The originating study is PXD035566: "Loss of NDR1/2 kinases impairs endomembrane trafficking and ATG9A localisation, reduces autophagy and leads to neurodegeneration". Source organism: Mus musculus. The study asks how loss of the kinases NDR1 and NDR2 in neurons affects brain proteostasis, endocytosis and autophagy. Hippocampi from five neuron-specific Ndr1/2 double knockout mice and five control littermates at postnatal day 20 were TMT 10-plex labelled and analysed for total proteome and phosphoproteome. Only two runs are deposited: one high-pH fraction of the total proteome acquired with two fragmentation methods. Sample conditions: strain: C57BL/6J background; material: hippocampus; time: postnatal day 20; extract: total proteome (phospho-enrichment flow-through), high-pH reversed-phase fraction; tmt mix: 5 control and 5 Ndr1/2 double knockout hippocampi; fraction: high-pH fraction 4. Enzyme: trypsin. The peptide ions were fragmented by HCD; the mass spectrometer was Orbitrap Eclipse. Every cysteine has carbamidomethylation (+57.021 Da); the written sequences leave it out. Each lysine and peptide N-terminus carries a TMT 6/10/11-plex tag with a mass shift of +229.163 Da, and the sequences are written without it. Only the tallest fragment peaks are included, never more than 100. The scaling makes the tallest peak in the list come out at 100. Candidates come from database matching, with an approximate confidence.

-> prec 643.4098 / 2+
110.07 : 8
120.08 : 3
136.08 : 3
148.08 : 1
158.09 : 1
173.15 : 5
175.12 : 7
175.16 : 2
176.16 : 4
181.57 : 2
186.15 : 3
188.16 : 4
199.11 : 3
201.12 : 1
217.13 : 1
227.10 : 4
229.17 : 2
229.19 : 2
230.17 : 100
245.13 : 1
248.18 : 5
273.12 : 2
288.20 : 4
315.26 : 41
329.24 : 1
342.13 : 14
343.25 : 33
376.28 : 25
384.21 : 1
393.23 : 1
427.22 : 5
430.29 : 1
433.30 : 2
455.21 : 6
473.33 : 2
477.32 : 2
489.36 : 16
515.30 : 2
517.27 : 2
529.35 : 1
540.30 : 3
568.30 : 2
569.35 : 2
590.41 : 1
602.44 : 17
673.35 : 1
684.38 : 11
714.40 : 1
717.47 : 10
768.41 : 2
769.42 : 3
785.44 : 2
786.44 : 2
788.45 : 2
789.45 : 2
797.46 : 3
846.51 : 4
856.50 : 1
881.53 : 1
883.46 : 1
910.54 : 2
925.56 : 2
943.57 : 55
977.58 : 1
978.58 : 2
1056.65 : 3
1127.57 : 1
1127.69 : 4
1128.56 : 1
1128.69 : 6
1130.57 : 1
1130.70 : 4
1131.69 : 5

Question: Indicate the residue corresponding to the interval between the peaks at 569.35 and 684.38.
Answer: The gap comes to 115.03. The residue that fits is aspartate (D), residue mass 115.03.

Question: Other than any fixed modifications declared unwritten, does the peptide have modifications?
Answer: No, nothing to report.

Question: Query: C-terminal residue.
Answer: Lysine (K).

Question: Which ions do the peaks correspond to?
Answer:
376.28 → y1
489.36 → y2
602.44 → y3
717.47 → y4
846.51 → y5
943.57 → y6
343.25 → b1
569.35 → b3
684.38 → b4
797.46 → b5
910.54 → b6
925.56 → y6-H2O
315.26 → a1
199.11 → internal PE-CO
227.10 → internal PE
342.13 → internal PED
455.21 → internal PEDI
568.30 → internal PEDIL
230.17 → cleaved tag

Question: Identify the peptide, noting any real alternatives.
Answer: IPEDILK [99%]

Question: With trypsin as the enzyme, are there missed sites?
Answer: Count: 0.